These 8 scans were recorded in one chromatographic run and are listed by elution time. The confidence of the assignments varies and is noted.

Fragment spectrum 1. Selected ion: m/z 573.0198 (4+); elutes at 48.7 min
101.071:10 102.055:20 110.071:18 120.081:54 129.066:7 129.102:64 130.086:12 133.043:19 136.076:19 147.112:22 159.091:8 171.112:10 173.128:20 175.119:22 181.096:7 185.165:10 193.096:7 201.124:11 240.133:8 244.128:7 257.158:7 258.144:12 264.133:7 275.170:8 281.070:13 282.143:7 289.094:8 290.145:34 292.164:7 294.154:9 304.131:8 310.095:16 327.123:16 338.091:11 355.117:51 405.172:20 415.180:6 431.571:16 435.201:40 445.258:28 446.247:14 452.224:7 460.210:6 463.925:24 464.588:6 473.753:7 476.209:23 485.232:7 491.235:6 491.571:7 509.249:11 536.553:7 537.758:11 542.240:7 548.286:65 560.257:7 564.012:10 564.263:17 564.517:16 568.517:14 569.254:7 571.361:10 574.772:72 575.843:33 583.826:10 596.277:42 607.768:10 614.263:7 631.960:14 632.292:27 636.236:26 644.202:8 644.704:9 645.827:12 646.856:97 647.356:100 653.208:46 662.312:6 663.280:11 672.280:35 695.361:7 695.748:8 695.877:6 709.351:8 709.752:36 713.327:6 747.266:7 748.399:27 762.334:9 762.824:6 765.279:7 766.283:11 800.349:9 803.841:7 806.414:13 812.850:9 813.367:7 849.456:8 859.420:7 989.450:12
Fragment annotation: 147.112: y1 +K; 275.170: y2 +Q; 435.201: y3 +C(+57.02); 548.286: y4 +I; 647.356: y5 +V; 748.399: y6 +T; 849.456: y7 +T; 473.753: y8^2+ +P; 355.117: b2 +C(+57.02)H(+57.02); 800.349: b6; 607.768: b10^2+; 672.280: b11^2+ +E; 129.102: y1-H2O; 130.086: y1-NH3; 257.158: y2-H2O; 258.144: y2-NH3; 663.280: b11-H2O^2+; 762.334: b13-H2O^2+; 762.824: b13-NH3^2+; 812.850: b14-H2O^2+; 133.043: a1; 327.123: a2; 568.517: precursor-H2O^4+; 415.180: int(PTTD); 101.071: immonium Q; 102.055: immonium E; 110.071: immonium H; 136.076: immonium Y
Candidates, best first:
1) C(+57.02)H(+57.02)PGYKPTTDEPTTVIC(+57.02)QK (prob. 40%)
2) (+57.02)-C(+57.02)HPGYKPTTDEPTTVIC(+57.02)QK (prob. 30%)
These differ only in where the modification sits.

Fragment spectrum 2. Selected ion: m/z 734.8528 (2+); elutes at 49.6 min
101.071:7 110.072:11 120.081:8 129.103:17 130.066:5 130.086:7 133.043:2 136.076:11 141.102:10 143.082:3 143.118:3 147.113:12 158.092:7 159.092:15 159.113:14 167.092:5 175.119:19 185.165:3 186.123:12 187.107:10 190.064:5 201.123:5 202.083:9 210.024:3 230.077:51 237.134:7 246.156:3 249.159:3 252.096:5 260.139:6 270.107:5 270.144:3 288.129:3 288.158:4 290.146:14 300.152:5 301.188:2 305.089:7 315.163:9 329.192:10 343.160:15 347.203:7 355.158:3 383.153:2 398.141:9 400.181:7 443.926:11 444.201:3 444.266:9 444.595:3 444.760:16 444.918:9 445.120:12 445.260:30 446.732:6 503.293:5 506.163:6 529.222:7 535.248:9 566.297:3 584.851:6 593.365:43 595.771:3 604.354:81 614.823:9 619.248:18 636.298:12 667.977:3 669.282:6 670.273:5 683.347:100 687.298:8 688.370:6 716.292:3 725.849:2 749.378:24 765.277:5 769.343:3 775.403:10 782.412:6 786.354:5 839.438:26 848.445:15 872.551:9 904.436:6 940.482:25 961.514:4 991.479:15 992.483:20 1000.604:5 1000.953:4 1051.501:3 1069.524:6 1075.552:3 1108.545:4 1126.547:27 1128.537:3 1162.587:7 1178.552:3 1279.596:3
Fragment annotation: 175.119: y1 +R; 329.192: y3 +GP; 683.347: y7; 782.412: y8 +V; 839.438: y9 +G; 940.482: y10 +T; 1069.524: y11 +E; 1126.547: y12 +G; 230.077: b2 +(+57.02)-GD; 343.160: b3 +I; 400.181: b4 +G; 529.222: b5 +E; 687.298: b7 +TG; 786.354: b8 +V; 158.092: y1-NH3; 1051.501: y11-H2O; 1108.545: y12-H2O; 669.282: b7-H2O; 202.083: a2; 315.163: a3; 725.849: precursor-H2O^2+; 300.152: int(IGE); 355.158: int(PGAE)
Candidates, best first:
1) (+57.02)-GDIGETGVPGAEGPR (prob. 65%)
2) GD(+57.02)IGETGVPGAEGPR (prob. 10%)
These differ only in where the modification sits.

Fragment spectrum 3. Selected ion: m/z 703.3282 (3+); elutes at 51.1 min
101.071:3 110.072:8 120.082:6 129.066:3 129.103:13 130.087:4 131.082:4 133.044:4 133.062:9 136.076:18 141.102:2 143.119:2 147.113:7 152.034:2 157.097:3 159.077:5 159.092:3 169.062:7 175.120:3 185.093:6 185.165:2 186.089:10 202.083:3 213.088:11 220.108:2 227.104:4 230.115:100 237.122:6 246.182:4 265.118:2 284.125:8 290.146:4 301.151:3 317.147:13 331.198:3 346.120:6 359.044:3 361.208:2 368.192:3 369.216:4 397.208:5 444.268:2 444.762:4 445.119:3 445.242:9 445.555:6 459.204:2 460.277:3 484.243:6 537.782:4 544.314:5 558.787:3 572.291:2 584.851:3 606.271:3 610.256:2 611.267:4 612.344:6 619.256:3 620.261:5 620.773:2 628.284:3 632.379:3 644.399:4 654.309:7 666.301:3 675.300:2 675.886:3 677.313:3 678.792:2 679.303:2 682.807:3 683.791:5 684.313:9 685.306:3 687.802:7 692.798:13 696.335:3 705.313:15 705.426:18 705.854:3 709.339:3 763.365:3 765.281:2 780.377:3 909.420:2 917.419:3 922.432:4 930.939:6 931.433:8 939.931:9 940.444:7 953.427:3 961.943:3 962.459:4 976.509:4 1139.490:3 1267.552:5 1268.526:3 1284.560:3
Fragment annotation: 133.062: y1 +N; 230.115: y2 +P; 317.147: y3 +S; 961.943: y17^2+; 186.089: b2 +GQ; 346.120: b3 +C(+57.02); 459.204: b4 +I; 572.291: b5 +I; 709.339: b6 +H; 780.377: b7 +A; 909.420: b8 +E; 1267.552: b11 +NDE; 939.931: b17^2+; 213.088: y2-NH3; 696.335: y7-NH3; 953.427: y17-NH3^2+; 169.062: b2-NH3; 763.365: b7-NH3; 930.939: b17-H2O^2+; 931.433: b17-NH3^2+; 284.125: int(PEG); 397.208: int(PEGL); 484.243: int(EKPE); 101.071: immonium Q; 110.072: immonium H; 133.044: immonium C(cam)
Candidates, best first:
1) GQC(+57.02)IIHAENDEKPEGLSPN (prob. 99%)
Mods: carbamidomethylation on C3 | Backbone bonds with an ion: 11 of 18 | Organism: Homo sapiens

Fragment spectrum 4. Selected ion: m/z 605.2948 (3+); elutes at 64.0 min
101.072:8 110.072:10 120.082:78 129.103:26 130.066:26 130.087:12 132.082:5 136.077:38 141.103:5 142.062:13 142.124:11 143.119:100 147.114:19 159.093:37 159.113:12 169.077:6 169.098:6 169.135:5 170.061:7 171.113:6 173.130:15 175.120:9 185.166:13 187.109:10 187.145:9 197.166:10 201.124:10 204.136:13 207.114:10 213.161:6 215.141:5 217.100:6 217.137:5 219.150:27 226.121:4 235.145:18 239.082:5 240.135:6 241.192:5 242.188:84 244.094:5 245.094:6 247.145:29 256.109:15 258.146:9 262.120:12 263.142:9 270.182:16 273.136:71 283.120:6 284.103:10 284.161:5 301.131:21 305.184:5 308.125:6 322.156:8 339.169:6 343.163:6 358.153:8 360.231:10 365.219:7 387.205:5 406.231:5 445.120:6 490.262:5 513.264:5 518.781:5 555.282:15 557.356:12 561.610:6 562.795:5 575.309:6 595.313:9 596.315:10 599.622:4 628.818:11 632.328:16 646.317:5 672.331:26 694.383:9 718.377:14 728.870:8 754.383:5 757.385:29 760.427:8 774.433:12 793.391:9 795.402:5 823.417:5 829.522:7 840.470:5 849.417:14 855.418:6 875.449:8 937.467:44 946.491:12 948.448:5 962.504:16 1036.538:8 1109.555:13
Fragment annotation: -
Candidates, best first: no peptide assigned

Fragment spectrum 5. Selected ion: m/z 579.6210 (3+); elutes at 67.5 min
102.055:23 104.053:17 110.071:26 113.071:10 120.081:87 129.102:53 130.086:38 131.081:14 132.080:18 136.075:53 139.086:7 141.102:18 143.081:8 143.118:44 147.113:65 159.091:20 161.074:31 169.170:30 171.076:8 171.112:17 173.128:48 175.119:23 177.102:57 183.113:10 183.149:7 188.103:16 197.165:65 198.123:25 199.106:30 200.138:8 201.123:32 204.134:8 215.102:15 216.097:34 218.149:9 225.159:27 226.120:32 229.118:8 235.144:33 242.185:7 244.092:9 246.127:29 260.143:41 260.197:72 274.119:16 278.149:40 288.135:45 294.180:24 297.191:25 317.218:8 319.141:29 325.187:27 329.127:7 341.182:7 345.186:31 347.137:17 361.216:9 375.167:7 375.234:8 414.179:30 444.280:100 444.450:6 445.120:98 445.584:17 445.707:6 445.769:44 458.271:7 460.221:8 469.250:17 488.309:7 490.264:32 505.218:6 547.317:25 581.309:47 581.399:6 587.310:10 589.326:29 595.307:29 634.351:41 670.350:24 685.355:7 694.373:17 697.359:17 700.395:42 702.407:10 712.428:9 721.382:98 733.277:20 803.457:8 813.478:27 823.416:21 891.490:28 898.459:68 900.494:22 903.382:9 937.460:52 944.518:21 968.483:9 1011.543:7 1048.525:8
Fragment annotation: 175.119: y1 +R; 375.234: y3 +SL; 547.317: y5 +TA; 634.351: y6 +S; 721.382: y7 +S; 891.490: y9 +GI; 274.119: b2 +C(+57.02)L; 733.277: b7; 903.382: b9 +LG; 246.127: a2; 102.055: immonium E
Candidates, best first:
1) C(+57.02)LSEDAGLGISSTASLR (prob. 90%)
Mods: carbamidomethylation on C1 | Backbone bonds with an ion: 9 of 16

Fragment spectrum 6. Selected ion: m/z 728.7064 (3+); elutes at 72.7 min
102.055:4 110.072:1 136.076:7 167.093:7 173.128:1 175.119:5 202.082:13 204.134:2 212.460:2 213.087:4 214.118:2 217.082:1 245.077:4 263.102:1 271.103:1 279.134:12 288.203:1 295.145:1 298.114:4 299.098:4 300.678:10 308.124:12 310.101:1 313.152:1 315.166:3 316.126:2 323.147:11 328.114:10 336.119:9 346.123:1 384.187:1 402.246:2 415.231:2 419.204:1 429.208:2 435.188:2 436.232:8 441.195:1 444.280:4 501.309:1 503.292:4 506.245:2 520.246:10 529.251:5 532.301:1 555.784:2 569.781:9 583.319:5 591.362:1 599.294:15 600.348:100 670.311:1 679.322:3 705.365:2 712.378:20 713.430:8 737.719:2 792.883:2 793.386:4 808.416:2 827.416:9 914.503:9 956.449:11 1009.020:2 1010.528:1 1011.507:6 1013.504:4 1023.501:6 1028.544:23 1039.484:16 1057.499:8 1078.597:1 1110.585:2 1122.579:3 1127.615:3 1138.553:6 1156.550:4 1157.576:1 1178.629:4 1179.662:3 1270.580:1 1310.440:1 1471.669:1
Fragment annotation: 175.119: y1 +R; 288.203: y2 +L; 402.246: y3 +N; 503.292: y4 +T; 600.348: y5 +P; 300.678: y5^2+; 713.430: y6 +I; 914.503: y8 +SN; 1028.544: y9 +N; 1127.615: y10 +V; 323.147: b2 +H(+57.02)Q; 436.232: b3 +L; 599.294: b4 +Y; 712.378: b5 +I; 956.449: b7 +DE; 1057.499: b8 +T; 529.251: b8^2+; 1156.550: b9 +V; 679.322: b11^2+ +NS; 1471.669: b12 +N; 792.883: b13^2+ +I; 583.319: y5-NH3; 1010.528: y9-H2O; 1110.585: y10-NH3; 419.204: b3-NH3; 1039.484: b8-H2O; 520.246: b8-H2O^2+; 1138.553: b9-H2O; 569.781: b9-H2O^2+; 670.311: b11-H2O^2+; 167.093: a1; 202.082: int(NS); 214.118: int(VN); 217.082: int(DE-CO); 245.077: int(DE); 298.114: int(NSN-H2O); 313.152: int(PTN); 315.166: int(TVN); 316.126: int(NSN); 328.114: int(DET-H2O); 346.123: int(DET); 429.208: int(NSNI); 102.055: immonium E; 110.072: immonium H; 136.076: immonium Y
Candidates, best first:
1) H(+57.02)QLYIDETVNSNIPTNLR (prob. 55%)
2) (+57.02)-HQLYIDETVNSNIPTNLR (prob. 15%)
These differ only in where the modification sits.

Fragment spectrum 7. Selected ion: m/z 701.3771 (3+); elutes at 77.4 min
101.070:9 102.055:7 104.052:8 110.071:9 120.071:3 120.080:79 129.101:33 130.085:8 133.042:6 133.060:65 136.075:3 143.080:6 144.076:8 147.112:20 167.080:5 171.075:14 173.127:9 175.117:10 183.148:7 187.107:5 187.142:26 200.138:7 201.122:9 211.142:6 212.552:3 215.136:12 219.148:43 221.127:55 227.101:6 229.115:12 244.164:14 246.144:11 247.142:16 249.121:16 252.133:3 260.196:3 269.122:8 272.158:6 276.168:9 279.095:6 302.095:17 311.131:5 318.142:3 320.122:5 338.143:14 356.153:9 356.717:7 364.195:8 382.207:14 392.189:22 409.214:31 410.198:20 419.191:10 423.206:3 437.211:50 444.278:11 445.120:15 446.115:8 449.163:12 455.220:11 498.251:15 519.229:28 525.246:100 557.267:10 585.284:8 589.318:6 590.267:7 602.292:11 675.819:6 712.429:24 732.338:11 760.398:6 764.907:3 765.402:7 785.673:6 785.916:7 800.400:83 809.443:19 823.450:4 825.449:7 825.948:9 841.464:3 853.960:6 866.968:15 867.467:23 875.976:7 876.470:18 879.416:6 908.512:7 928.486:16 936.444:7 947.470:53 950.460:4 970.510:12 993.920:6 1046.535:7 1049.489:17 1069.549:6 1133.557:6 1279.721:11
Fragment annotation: 147.112: y1 +K; 260.196: y2 +I; 187.142: y3^2+ +L; 244.164: y4^2+ +N; 712.429: y6 +PQ; 356.717: y6^2+; 841.464: y7 +E; 970.510: y8 +E; 1279.721: y11 +PLV; 928.486: y15^2+; 247.142: b2 +VF; 419.191: b3 +D(+57.02); 129.101: y1-H2O; 130.085: y1-NH3; 823.450: y7-H2O; 219.148: a2; 101.070: immonium Q; 102.055: immonium E; 120.080: immonium F
Candidates, best first:
1) VFD(+57.02)EFKPLVEEPQNLIK (prob. 60%)
2) VFDE(+57.02)FKPLVEEPQNLIK (prob. 5%)
3) VFDEFK(+57.02)PLVEEPQNLIK (prob. 5%)
These differ only in where the modification sits.

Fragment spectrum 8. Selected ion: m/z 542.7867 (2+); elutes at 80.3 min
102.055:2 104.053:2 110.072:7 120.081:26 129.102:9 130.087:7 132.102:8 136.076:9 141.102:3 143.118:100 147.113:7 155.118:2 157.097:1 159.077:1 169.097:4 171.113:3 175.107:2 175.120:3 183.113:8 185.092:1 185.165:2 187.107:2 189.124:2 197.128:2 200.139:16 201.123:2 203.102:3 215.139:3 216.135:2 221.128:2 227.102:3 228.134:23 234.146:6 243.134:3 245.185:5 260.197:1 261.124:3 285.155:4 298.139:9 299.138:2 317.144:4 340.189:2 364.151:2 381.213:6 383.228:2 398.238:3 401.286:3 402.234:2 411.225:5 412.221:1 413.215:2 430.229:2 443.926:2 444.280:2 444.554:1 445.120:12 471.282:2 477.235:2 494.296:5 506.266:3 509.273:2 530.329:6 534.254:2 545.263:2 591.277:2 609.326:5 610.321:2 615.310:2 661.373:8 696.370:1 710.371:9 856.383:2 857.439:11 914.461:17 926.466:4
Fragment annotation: 147.113: y1 +K; 234.146: y2 +S; 381.213: y3 +F; 494.296: y4 +L; 609.326: y5 +D; 710.371: y6 +T; 857.439: y7 +F; 914.461: y8 +G; 171.113: b1 +(+57.02)-L; 228.134: b2 +G; 591.277: b5 +FTD; 129.102: y1-H2O; 130.087: y1-NH3; 216.135: y2-H2O; 143.118: a1; 200.139: a2; 364.151: int(FTD); 477.235: int(FTDL); 120.081: immonium F
Candidates, best first:
1) (+57.02)-LGFTDLFSK (prob. 85%)
Mods: carbamidomethylation on the N-terminus | Backbone bonds with an ion: 8 of 8 | Organism: Homo sapiens

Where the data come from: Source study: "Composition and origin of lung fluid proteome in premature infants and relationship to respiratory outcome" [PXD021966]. The biological material was derived from Homo sapiens. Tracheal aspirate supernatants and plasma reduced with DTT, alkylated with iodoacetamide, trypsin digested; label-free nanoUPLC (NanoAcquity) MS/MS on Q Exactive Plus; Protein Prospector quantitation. Recorded for this sample: material: blood plasma; clinical group: intubated premature infant with lung injury. Digestion enzyme: trypsin. Fragmented by HCD.